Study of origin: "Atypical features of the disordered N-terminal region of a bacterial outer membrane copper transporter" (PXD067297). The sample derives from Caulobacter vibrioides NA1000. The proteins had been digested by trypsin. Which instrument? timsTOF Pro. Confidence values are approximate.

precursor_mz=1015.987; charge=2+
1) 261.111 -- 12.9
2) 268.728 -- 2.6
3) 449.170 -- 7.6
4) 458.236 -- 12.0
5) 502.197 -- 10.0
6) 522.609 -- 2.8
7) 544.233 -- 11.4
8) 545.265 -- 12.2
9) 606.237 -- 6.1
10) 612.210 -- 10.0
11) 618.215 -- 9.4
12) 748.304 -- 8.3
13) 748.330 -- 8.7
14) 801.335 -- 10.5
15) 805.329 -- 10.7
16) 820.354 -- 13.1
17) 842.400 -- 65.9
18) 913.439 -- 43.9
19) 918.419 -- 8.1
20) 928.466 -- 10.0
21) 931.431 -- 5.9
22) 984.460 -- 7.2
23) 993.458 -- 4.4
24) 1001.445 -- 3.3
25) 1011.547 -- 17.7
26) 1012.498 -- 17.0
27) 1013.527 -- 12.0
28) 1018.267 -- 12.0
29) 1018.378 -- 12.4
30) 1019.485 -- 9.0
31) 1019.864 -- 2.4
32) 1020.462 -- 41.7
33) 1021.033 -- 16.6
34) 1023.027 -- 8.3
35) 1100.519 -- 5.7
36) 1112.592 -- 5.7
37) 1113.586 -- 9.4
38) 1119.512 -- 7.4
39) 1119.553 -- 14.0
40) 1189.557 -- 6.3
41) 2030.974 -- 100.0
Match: EFGDADIATVVAPEASPADR (90%)
Mods: none | Calculated monoisotopic mass: 2029.9593 Da | Share of listed intensity explained: 52% | Backbone bonds with an ion: 7 of 19 | Species: Caulobacter vibrioides | Precursor neutral mass: 2029.959 Da | Order not fixed by the main ion series: E1-D4, A5-I7, A8-V10, P13-A15, P17-R20
Explained peaks:
  458.236 y4
  545.265 y5
  842.400 y8
  913.439 y9
  1012.498 y10
  449.170 b4
  748.304 b7
  1019.485 b10
  1189.557 b12
  502.197 b5-H2O
  801.335 b8-H2O
  1001.445 b10-H2O
  1100.519 b11-H2O
  2030.974 parent